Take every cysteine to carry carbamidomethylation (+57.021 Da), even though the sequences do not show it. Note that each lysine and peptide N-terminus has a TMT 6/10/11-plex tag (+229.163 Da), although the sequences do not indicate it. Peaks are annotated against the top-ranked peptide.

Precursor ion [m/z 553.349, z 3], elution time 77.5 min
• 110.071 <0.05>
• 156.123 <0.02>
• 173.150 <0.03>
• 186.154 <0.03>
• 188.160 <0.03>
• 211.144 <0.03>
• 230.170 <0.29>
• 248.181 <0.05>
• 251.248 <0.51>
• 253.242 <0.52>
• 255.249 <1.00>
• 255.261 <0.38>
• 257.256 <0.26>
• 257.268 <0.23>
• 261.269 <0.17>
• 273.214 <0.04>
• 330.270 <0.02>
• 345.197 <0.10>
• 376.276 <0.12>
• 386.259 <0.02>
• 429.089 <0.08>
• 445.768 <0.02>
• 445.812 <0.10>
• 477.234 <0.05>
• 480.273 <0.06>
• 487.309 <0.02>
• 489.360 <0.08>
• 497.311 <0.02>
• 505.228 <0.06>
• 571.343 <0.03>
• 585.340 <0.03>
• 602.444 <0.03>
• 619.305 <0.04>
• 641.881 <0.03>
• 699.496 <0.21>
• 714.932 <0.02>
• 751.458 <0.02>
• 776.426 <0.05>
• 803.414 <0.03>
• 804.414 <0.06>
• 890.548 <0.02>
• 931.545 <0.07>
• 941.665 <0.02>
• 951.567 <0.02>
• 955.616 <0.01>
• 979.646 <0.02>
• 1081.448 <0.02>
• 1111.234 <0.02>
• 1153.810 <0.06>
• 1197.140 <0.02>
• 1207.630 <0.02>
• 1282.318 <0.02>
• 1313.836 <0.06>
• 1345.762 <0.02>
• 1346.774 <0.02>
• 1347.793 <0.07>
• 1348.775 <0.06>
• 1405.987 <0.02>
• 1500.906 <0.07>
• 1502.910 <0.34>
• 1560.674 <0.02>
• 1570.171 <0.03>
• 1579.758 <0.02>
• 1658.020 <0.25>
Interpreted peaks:
ion	m/z
cleaved tag	230.170
b1	345.197
y1	376.276
a2	477.234
b4^2	480.273
y2	489.360
b2	505.228
b6^2	585.340
y3	602.444
b7^2	641.881
y4	699.496
y6	1153.810
y7	1313.836
precursor	1658.020
Assignment: DCPKPIIK (confidence 90%)
PTMs: only the fixed ones; Formula: C67[13C]12H135N14[15N]3O18S; Calculated monoisotopic mass: 1657.0205 Da; Explained intensity: 23%; Cleavages seen: 6 of 7; Protein match: RNA helicase (A0A3Q2FXR2); Taxon: Cyprinodon variegatus; Order not shown by the fragments: P3-K4

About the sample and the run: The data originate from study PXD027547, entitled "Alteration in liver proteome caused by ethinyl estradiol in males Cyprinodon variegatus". Organism(s): Cyprinodon variegatus. Experimental condition: run type: fraction series; material: liver; sex: male; TMT mix: 5 ethinyl estradiol 100 ng/L pools and 5 solvent control (DMSO) pools; time: 7 days exposure. Proteolytic enzyme: trypsin. Data acquired on LTQ Orbitrap Elite.